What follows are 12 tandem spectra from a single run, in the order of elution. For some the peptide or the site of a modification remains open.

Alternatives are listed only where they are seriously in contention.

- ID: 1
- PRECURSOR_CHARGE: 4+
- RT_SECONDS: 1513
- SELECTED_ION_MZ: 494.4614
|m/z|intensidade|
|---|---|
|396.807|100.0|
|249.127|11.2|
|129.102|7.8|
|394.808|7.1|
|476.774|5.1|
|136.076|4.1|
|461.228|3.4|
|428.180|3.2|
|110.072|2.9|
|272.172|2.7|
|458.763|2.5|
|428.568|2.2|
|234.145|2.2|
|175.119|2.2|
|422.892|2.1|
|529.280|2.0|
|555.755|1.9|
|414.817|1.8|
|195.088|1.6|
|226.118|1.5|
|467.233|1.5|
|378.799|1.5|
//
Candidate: RSDS[Phospho]PENKYSDSTGHSK
How sure: very low
Close rivals: RSDSPENKYS[Phospho]DSTGHSK, very low; RSDSPENKYSDS[Phospho]TGHSK, very low; RS[Phospho]DSPENKYSDSTGHSK, very low
Peak identities, taking the likeliest candidate: immonium H at 110.072, y1-18 at 129.102, immonium Y at 136.076, y2 at 234.145, b4-98 at 428.180, y5 at 529.280

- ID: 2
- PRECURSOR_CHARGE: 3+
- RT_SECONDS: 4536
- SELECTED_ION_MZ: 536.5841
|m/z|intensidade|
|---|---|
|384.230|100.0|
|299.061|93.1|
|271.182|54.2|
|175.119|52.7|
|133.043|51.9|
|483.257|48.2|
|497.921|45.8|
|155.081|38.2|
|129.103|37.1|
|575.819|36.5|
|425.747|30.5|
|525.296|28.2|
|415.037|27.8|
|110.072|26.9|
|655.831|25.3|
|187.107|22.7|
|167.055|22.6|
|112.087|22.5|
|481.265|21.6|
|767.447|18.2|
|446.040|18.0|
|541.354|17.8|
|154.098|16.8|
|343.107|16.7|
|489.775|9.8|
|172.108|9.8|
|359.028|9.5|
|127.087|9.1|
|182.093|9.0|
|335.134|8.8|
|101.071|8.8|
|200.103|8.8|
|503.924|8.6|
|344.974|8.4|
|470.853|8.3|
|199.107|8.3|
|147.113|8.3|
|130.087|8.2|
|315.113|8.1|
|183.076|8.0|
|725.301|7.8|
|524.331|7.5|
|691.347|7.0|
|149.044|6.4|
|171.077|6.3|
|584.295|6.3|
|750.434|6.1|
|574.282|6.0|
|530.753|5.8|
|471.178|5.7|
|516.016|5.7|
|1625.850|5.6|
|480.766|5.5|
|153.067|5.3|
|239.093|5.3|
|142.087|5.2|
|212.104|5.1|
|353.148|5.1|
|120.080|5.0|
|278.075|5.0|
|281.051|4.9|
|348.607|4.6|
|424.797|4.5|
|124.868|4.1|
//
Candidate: QAC[Carbamidomethyl]TAQT[Phospho]PEPLRR
How sure: very high
Explained intensity: 47% | Bond coverage: 5 of 12 | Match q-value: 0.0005 | Protein's organism: Homo sapiens
Peak identities: a1 at 101.071, immonium R-17 at 112.087, immonium C(cam) at 133.043, a2 at 172.108, y1 at 175.119, b2-18 at 182.093, b2-17 at 183.076, b2 at 200.103, y4^2+ at 271.182, b3-17 at 343.107, y6^2+ at 384.230, y7-98^2+ at 425.747, y8-98^2+ at 489.775, p-98^3+ at 503.924, y4-17 at 524.331, y9-98^2+ at 525.296, y4 at 541.354, y9^2+ at 574.282, y10-98^2+ at 575.819, y11-98^2+ at 655.831, y12-98^2+ at 691.347, y6 at 767.447

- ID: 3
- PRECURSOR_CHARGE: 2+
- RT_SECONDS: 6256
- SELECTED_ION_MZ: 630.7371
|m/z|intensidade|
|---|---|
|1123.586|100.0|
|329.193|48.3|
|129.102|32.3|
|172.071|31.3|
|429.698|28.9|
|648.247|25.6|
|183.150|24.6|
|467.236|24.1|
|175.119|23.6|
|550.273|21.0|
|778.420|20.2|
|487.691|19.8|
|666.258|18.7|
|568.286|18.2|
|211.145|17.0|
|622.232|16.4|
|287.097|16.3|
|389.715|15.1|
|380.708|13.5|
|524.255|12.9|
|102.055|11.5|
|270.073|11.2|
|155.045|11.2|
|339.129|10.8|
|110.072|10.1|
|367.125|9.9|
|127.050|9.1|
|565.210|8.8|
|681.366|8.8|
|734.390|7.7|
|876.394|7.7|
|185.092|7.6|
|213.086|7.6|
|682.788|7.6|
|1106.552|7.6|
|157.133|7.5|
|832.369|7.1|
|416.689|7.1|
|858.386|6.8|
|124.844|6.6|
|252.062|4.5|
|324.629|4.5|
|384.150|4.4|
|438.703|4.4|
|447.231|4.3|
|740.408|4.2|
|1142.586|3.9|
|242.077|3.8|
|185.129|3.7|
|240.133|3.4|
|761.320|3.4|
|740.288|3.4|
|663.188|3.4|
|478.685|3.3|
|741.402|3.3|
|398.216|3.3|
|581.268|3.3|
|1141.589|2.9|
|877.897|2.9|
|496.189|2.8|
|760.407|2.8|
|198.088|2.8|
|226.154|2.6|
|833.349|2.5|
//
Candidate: GNDPLTS[Phospho]S[Phospho]PGR
How sure: very high
Explained intensity: 31% | Bond coverage: 7 of 10 | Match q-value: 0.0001 | Protein's organism: Homo sapiens
Peak identities: b2-17 at 155.045, b2 at 172.071, y1 at 175.119, b3-17 at 270.073, b3 at 287.097, y3 at 329.193, b4-17 at 367.125, b4 at 384.150, y4-98 at 398.216, y8-98^2+ at 438.703, y8-18^2+ at 478.685, y8^2+ at 487.691, y4 at 496.189, y5-98 at 565.210, p-17^2+ at 622.232, y5 at 663.188, y6-98 at 666.258, y8-98 at 876.394

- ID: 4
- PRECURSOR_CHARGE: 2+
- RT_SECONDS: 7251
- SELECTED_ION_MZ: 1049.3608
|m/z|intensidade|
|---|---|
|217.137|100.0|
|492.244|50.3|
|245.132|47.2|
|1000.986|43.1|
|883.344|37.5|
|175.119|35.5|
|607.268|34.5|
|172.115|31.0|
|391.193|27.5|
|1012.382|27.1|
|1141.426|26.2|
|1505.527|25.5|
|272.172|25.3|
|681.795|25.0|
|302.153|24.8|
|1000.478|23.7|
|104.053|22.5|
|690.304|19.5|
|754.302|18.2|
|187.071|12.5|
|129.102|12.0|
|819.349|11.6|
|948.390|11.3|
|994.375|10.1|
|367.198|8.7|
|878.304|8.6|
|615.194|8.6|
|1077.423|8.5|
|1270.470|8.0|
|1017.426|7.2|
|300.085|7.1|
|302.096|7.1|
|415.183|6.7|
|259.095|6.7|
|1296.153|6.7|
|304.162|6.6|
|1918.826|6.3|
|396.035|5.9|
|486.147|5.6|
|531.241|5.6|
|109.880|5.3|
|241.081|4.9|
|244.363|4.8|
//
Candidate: MLGEDS[Phospho]DEEEEM[Oxidation]DTSER
How sure: very high
Explained intensity: 67% | Bond coverage: 12 of 16 | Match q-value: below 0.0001 | Protein's organism: Homo sapiens
Peak identities: immonium M at 104.053, y1 at 175.119, int GE at 187.071, a2 at 217.137, b2 at 245.132, int GED at 302.096, b3 at 302.153, y2 at 304.162, y3 at 391.193, int LGED at 415.183, y4 at 492.244, y5 at 607.268, y6-64 at 690.304, y6 at 754.302, y7-64 at 819.349, y15-98^2+ at 878.304, y7 at 883.344, y8-64 at 948.390, y8-18 at 994.375, y8 at 1012.382, y9 at 1141.426, y10 at 1270.470

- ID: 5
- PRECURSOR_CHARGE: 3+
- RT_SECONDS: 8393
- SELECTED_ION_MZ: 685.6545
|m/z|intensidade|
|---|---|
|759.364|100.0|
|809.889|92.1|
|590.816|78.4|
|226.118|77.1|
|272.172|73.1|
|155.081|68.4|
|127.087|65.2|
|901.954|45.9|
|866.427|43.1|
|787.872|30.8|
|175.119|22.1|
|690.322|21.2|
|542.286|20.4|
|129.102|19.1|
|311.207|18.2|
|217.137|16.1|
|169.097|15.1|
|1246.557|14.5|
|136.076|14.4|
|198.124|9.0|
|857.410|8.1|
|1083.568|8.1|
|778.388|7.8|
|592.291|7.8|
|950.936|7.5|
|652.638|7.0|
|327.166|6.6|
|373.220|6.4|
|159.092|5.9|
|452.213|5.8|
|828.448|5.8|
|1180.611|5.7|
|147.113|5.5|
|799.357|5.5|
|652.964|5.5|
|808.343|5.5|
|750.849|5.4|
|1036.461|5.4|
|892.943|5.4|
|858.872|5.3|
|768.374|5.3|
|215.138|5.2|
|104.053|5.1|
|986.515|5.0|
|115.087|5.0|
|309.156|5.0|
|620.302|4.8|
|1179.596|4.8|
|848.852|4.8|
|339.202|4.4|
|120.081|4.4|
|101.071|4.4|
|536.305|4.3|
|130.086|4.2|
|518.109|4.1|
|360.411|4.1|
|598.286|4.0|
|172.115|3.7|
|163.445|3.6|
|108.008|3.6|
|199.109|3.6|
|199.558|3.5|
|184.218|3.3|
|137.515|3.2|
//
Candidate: GPALTPIRDEEWGGHS[Phospho]PR
How sure: very high
Explained intensity: 63% | Bond coverage: 6 of 17 | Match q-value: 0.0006 | Protein's organism: Homo sapiens
Peak identities: a2 at 127.087, b2 at 155.081, immonium W at 159.092, int PA at 169.097, y1 at 175.119, a3 at 198.124, int TP at 199.109, int LT at 215.138, b3 at 226.118, y2 at 272.172, a4 at 311.207, b4 at 339.202, y6-98 at 592.291, y13-98^2+ at 759.364, y14-98^2+ at 809.889, y14^2+ at 858.872, y15-98^2+ at 866.427, y16-98^2+ at 901.954, y16^2+ at 950.936, y9-98 at 1036.461, b11 at 1179.596

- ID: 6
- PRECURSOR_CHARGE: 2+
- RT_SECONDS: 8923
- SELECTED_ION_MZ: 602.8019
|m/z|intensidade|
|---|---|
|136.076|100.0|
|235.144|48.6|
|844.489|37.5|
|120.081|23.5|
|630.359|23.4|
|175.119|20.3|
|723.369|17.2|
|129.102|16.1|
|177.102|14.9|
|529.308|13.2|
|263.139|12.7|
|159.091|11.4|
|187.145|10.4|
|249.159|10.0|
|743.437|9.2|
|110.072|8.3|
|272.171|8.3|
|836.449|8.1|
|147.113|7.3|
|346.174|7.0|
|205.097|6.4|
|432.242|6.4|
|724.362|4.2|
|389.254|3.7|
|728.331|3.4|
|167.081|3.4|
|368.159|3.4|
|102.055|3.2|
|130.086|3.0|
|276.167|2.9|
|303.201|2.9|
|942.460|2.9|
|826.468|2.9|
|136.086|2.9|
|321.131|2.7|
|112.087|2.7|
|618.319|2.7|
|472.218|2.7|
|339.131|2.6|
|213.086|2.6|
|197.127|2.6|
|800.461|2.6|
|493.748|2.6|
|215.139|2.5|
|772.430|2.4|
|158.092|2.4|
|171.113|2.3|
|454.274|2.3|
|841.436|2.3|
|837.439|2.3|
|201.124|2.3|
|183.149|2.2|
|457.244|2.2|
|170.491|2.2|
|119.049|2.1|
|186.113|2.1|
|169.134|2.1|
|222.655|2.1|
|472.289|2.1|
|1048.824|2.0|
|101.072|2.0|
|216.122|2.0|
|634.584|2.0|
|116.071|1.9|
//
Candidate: YVTLTGT[Phospho]ITR
How sure: high
Explained intensity: 59% | Bond coverage: 5 of 9 | Protein's organism: Homo sapiens
Peak identities: immonium R-17 at 112.087, immonium Y at 136.076, y1-17 at 158.092, y1 at 175.119, int TL-28 at 187.145, int TL-18 at 197.127, int VT at 201.124, int TL at 215.139, a2 at 235.144, b2 at 263.139, y2 at 276.167, b3-18 at 346.174, y3 at 389.254, y4-98 at 472.289, y5-98 at 529.308, y6-98 at 630.359, y6 at 728.331, y7-98 at 743.437, y8-98 at 844.489, y8 at 942.460

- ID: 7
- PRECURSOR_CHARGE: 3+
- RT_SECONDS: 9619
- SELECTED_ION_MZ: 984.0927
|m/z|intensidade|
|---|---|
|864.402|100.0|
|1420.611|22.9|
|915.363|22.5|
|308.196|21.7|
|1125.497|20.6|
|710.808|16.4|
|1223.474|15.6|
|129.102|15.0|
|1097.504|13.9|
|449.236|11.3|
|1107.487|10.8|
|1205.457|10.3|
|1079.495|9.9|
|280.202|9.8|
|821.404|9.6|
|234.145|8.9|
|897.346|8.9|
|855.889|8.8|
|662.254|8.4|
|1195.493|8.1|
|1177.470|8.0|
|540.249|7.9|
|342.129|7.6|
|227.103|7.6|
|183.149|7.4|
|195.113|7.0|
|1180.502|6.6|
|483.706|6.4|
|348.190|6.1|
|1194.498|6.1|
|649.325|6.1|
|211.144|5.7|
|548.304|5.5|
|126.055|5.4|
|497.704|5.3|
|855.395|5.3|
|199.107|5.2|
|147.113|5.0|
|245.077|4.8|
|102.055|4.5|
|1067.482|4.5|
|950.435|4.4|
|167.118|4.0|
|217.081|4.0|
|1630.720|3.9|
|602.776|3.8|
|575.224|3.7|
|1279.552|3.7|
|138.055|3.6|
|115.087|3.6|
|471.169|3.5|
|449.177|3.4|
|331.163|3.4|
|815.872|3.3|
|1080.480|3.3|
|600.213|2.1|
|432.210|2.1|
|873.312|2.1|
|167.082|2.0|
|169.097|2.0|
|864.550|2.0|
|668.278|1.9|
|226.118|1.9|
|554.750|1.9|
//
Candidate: EREC[Carbamidomethyl]SPSS[Phospho]PLPPLPEDEEGSEVTNSK
How sure: moderate
Close rivals: EREC[Carbamidomethyl]SPS[Phospho]SPLPPLPEDEEGSEVTNSK, very low
Protein's organism: Homo sapiens
Peak identities, taking the likeliest candidate: a1 at 102.055, y1-18 at 129.102, y1 at 147.113, int PP-28 at 167.118, int PL-28 at 183.149, int PP at 195.113, int PE-28 at 199.107, int PL at 211.144, int SE at 217.081, int PE at 227.103, y2 at 234.145, int ED at 245.077, int PLP at 308.196, y3-17 at 331.163, int PED at 342.129, y3 at 348.190, y4-17 at 432.210, y4 at 449.236, int PEDE at 471.169, y10^2+ at 540.249, y5 at 548.304, b4 at 575.224, int PEDEE at 600.213, b5 at 662.254, y13^2+ at 710.808, y15^2+ at 815.872, y8 at 821.404, y16-18^2+ at 855.395, y16-17^2+ at 855.889, y16^2+ at 864.402, b8-98 at 915.363, y9 at 950.435, y10 at 1079.495, b10-98 at 1125.497, y11-17 at 1177.470, y11 at 1194.498, y11 M+1 at 1195.493, b10-18 at 1205.457, b10 at 1223.474, y13 at 1420.611, y15 at 1630.720

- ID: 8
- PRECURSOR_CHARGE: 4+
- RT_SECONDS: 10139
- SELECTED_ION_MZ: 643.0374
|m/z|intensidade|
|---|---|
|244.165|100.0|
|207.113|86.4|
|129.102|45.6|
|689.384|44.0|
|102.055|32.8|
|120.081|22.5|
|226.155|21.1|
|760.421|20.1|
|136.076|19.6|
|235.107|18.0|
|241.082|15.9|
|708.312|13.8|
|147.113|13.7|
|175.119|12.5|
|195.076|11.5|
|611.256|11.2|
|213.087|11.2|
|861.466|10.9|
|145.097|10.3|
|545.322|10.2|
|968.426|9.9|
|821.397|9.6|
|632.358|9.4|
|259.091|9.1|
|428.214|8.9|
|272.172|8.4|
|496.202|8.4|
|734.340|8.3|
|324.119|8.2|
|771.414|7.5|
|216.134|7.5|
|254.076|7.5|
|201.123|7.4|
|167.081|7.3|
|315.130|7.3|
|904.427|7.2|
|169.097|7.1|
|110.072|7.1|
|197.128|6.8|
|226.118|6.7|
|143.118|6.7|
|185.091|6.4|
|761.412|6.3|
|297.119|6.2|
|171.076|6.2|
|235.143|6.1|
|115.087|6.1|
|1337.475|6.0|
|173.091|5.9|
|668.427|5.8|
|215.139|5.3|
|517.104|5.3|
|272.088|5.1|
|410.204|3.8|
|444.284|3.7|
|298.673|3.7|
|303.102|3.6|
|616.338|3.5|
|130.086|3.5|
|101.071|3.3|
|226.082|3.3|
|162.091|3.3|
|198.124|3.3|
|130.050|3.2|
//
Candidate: SFSKEELM[Oxidation]S[Phospho]SDLEETAGSTSIPK
How sure: low
Close rivals: SFSKEELM[Oxidation]SS[Phospho]DLEETAGSTSIPK, low
Protein's organism: Homo sapiens
Peak identities, taking the likeliest candidate: immonium E at 102.055, immonium F at 120.081, y1-18 at 129.102, y1-17 at 130.086, int TA-28 at 145.097, y1 at 147.113, int TA at 173.091, int SK-18 at 198.124, int SI at 201.123, a2 at 207.113, int SK at 216.134, y2-18 at 226.155, b2 at 235.107, int EE-18 at 241.082, y2 at 244.165, int EE at 259.091, y4 at 444.284, y5 at 545.322, y6 at 632.358, y7 at 689.384, b6 at 708.312, y8 at 760.421, b7 at 821.397, y9 at 861.466, b8 at 968.426, b11 at 1337.475

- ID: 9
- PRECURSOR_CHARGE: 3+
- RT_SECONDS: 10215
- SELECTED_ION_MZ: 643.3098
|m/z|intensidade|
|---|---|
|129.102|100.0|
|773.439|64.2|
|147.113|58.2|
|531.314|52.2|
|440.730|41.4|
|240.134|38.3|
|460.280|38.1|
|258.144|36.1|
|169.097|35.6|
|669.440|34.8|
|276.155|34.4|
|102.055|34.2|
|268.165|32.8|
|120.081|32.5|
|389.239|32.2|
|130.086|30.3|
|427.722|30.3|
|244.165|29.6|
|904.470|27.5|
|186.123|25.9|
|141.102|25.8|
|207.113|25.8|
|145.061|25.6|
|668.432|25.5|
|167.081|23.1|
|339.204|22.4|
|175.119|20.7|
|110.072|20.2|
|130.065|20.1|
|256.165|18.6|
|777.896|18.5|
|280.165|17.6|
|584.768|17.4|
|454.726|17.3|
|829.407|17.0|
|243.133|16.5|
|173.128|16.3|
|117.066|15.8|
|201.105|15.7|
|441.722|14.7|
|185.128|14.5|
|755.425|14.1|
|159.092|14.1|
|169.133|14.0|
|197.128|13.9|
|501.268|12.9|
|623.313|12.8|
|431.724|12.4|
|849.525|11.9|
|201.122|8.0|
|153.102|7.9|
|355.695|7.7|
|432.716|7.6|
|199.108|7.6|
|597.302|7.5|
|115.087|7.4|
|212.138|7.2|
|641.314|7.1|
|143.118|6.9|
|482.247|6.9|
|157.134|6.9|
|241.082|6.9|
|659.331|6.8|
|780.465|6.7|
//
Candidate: GSLGKDTTS[Phospho]PMELAALEK
How sure: moderate
Close rivals: GSLGKDTT[Phospho]SPMELAALEK, very low
Protein's organism: Homo sapiens
Peak identities, taking the likeliest candidate: immonium E at 102.055, a2 at 117.066, y1-18 at 129.102, y1-17 at 130.086, b2 at 145.061, y1 at 147.113, b3-18 at 240.134, int LAA at 256.165, b3 at 258.144, y2 at 276.155, y3 at 389.239, y4 at 460.280, y9^2+ at 501.268, y5 at 531.314, y10^2+ at 584.768, b7 at 659.331, y7-18 at 755.425, y7 at 773.439, b16-98^2+ at 777.896, b9-98 at 829.407

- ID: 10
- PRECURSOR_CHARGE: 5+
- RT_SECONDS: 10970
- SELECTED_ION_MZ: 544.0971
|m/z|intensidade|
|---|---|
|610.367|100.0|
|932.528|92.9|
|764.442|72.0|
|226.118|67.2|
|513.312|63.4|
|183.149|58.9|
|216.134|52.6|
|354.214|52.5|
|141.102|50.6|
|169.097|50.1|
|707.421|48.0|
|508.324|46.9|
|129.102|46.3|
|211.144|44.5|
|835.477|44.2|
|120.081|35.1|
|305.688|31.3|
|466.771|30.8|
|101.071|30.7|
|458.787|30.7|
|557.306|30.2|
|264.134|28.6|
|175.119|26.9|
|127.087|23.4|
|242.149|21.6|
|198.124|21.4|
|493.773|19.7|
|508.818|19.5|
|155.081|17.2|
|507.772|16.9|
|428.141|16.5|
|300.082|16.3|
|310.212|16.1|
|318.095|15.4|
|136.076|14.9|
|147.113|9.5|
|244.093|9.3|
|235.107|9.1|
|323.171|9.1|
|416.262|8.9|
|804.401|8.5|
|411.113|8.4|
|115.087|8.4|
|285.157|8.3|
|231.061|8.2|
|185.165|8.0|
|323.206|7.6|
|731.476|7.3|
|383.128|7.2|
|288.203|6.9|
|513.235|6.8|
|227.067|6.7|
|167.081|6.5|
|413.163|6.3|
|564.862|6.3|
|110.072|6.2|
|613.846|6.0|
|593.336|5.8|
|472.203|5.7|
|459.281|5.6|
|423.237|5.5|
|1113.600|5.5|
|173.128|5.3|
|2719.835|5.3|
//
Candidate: SKS[Phospho]PPKVPIVIQDDSLPAGPPPQIR
How sure: high
Explained intensity: 82% | Bond coverage: 15 of 24 | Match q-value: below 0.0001 | Protein's organism: Homo sapiens
Peak identities: immonium Q at 101.071, int GP-28 at 127.087, int PA-28 at 141.102, int GP at 155.081, int PA at 169.097, y1 at 175.119, int PI-28 at 183.149, b2-18 at 198.124, int PI at 211.144, b2 at 216.134, int PQ at 226.118, int DD at 231.061, int IQ at 242.149, int QD at 244.093, b3-98 at 285.157, y2 at 288.203, int DDS-18 at 300.082, y5^2+ at 305.688, int VPI at 310.212, int DDS at 318.095, int PPQ at 323.171, int PPK at 323.206, y6^2+ at 354.214, b3 at 383.128, y3 at 416.262, b9-98^2+ at 458.787, y9^2+ at 466.771, int IQDD at 472.203, b9^2+ at 507.772, b10-98^2+ at 508.324, y4 at 513.312, b10^2+ at 557.306, b11-98^2+ at 564.862, y5-17 at 593.336, y5 at 610.367, b11^2+ at 613.846, y6 at 707.421, y7 at 764.442, b7 at 804.401, y8 at 835.477, y9 at 932.528, b10 at 1113.600

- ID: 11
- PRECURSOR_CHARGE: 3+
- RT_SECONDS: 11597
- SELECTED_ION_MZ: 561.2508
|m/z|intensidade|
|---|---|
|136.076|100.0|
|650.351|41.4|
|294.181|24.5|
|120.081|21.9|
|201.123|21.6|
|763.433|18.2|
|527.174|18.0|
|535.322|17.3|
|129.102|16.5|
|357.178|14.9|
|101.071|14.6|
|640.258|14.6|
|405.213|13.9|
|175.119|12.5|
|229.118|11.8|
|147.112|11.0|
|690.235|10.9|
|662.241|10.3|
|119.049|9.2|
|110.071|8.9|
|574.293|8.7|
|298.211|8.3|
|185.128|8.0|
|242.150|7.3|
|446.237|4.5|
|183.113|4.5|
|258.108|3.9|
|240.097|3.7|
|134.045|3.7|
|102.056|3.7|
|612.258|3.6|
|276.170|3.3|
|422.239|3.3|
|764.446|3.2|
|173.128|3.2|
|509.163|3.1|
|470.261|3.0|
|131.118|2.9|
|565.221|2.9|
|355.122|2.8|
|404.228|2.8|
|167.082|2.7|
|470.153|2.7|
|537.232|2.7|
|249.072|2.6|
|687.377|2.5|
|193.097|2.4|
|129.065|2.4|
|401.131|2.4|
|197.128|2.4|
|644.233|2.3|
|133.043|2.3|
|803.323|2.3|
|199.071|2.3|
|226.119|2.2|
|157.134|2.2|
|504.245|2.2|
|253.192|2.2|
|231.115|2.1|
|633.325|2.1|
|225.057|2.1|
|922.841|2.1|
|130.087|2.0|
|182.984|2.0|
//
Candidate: LSS[Phospho]TDDGYIDLQFK
How sure: low
Close rivals: LSST[Phospho]DDGYIDLQFK, very low; LS[Phospho]STDDGYIDLQFK, very low; LSSTDDGY[Phospho]IDLQFK, very low
Protein's organism: Homo sapiens
Peak identities, taking the likeliest candidate: immonium Q at 101.071, immonium F at 120.081, y1-18 at 129.102, y1-17 at 130.087, immonium Y at 136.076, y1 at 147.112, a2 at 173.128, b2-18 at 183.113, b2 at 201.123, int ID at 229.118, int LQ at 242.150, y2-18 at 276.170, y2 at 294.181, int DLQ at 357.178, y3-18 at 404.228, y3-17 at 405.213, y3 at 422.239, int IDLQ at 470.261, int DLQF at 504.245, y4 at 535.322, y5-17 at 633.325, y5 at 650.351, y6 at 763.433

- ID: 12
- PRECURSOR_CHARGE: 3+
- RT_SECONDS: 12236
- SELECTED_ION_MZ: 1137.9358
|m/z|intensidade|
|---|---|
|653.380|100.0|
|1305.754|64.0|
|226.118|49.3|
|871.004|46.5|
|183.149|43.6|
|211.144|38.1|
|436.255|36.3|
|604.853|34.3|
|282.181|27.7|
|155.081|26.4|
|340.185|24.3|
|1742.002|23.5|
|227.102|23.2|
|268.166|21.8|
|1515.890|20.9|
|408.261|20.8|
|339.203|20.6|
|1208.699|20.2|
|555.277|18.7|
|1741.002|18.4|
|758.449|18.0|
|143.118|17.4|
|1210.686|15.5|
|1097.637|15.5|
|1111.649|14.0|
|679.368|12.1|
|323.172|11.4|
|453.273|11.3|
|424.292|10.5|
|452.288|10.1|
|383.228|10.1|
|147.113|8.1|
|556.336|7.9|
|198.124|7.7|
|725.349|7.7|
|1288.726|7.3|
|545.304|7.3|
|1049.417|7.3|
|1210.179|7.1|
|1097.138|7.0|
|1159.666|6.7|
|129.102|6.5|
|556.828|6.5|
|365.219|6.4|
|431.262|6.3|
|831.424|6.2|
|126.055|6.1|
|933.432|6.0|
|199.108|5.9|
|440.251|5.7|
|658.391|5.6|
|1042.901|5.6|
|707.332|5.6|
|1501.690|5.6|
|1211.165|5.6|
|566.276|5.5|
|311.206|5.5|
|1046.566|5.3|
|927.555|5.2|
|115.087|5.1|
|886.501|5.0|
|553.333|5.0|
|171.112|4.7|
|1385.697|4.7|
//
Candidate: GIPLATGDTS[Phospho]PEPELLPGAPLPPPKEVINGNIK
How sure: high
Close rivals: GIPLATGDT[Phospho]SPEPELLPGAPLPPPKEVINGNIK, very low
Explained intensity: 87% | Bond coverage: 17 of 32 | Protein's organism: Homo sapiens
Peak identities, taking the likeliest candidate: y1-18 at 129.102, a2 at 143.118, y1 at 147.113, int PG at 155.081, b2 at 171.112, int IP-28 at 183.149, int PE-28 at 199.108, int IP at 211.144, int PGA at 226.118, int PE at 227.102, b3 at 268.166, int PLA at 282.181, int PGAP at 323.172, int LPGA at 339.203, int PEL at 340.185, int PLAT at 383.228, a5 at 424.292, y4 at 431.262, int PGAPL at 436.255, int PLATG at 440.251, b5 at 452.288, int PELL at 453.273, y5 at 545.304, b6 at 553.333, int PLATGD at 555.277, y11^2+ at 604.853, y12^2+ at 653.380, y6 at 658.391, int PEPELL at 679.368, y14^2+ at 758.449, y17^2+ at 871.004, y8 at 886.501, y18^2+ at 927.555, y21^2+ at 1097.138, y21^2+ M+1 at 1097.637, y10 at 1111.649, y11 at 1208.699, y23^2+ at 1210.179, y23^2+ M+1 at 1210.686, y12-17 at 1288.726, y12 at 1305.754, y14 at 1515.890, y17 at 1741.002, y17 M+1 at 1742.002

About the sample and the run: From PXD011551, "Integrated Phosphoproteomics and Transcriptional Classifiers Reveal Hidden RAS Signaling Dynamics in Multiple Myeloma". Sample origin: Homo sapiens. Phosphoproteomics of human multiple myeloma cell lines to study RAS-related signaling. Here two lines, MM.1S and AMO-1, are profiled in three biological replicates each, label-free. Enzyme: trypsin. The instrument in this experiment was Q Exactive Plus; ions were fragmented by HCD.